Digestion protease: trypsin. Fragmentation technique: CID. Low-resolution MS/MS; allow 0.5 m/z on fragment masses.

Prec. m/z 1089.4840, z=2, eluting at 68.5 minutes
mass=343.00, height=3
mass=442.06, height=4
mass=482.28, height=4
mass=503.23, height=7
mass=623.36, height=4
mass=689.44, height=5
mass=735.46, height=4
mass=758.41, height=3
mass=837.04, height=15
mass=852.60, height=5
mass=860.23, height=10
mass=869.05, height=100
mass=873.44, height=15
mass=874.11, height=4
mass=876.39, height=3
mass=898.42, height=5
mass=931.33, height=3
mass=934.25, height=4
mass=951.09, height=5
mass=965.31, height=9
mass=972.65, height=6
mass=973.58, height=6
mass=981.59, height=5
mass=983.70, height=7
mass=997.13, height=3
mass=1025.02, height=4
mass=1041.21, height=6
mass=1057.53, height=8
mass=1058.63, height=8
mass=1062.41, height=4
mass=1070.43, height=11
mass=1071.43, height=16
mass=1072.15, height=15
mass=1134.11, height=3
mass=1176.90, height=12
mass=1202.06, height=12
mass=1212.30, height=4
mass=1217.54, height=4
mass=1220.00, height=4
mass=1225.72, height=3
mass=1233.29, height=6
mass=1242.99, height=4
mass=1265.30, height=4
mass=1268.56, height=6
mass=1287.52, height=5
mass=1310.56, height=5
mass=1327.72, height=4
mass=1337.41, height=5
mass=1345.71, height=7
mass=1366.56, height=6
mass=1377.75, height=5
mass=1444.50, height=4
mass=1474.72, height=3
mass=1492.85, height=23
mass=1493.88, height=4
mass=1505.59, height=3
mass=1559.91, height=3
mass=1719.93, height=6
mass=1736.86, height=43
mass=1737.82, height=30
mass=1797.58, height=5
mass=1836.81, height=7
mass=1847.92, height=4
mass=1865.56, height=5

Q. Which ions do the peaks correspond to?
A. y14++ 869.05 | y14 1736.86 | y14 M+1 1737.82 | y12 1492.85 | y7 873.44 | y9-NH3 1070.43 | y14-H2O++ 860.23 | y11 1345.71 | y8 972.65 | y14-NH3 1719.93 | b11-H2O 1287.52 | y11-H2O 1327.72 | y15-H2O 1847.92 | y12 M+1 1493.88 | y4 482.28 | y6 758.41 | y12-H2O 1474.72

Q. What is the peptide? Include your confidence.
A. VNVEPM(ox)FEEDVDFETFSK
Confidence in the match: secure
Also possible: none in contention

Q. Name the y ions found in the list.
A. y4, y6, y7, y8, y11, y12 and y14.

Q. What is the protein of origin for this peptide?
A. Lysine--tRNA ligase (lysS, A0A1M5ZXE0, Butyrivibrio fibrisolvens), residues 552 to 569.

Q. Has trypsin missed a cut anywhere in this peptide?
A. It has none.

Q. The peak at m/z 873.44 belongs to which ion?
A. At m/z 873.44 the ion is y7, which denotes the last 7 residues (DFETFSK), charge 1+.